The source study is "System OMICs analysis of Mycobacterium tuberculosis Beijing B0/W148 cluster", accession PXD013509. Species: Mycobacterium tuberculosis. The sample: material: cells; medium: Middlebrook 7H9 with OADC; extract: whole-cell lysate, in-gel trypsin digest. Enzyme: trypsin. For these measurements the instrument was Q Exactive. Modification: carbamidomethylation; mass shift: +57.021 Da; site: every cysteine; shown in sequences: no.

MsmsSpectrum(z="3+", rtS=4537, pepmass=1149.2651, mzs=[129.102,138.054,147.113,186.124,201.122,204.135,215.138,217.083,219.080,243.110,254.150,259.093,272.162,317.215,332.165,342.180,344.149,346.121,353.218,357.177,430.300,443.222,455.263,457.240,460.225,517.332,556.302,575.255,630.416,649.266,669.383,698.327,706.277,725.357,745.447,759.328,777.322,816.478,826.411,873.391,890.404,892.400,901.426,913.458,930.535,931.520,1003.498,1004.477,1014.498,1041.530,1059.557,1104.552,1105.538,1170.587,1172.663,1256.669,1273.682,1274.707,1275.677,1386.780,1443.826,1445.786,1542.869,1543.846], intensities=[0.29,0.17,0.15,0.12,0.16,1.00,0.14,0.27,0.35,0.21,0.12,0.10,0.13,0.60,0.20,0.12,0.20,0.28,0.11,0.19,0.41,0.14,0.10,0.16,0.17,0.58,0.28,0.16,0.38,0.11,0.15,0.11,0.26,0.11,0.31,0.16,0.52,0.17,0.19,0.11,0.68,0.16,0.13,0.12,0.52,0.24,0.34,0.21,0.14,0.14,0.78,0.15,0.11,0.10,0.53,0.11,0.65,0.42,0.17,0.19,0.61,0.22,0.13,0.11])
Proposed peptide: AM[Oxidation]LQDMAILTGGQVISEEVGLTLENADLSLLGK [almost certain, 99%]
Modifications: oxidation on M2; Formula: C148H253N37O52S2; Precursor mass error: +0.1 ppm; Explained intensity: 74%; Cleavages seen: 24 of 32; Observed mass: 3444.773 Da; Stretches of unproven order: A1-M2, G11-E18
Fragment annotation:
204.135 y2
1059.557 y10
890.404 b8
1273.682 y12
1443.826 y14
317.215 y3
517.332 y5
1172.663 y11
930.535 y9
777.322 b7
430.300 y4
630.416 y6
219.080 b2
1003.498 b9
745.447 y7
129.102 y1-H2O
217.083 int. SE
706.277 b6
243.110 int. GGQ
332.165 b3
1386.780 y13
826.411 b8-CH4SO
357.177 int. LQD
460.225 b4
816.478 y8
575.255 b5
201.122 int. IS
759.328 b7-H2O
147.113 y1
1104.552 b10
215.138 int. LT
1542.869 y15
272.162 int. LTG
254.150 int. LTG-H2O
186.124 y2-H2O
873.391 b8-NH3
1256.669 y12-NH3
259.093 int. EE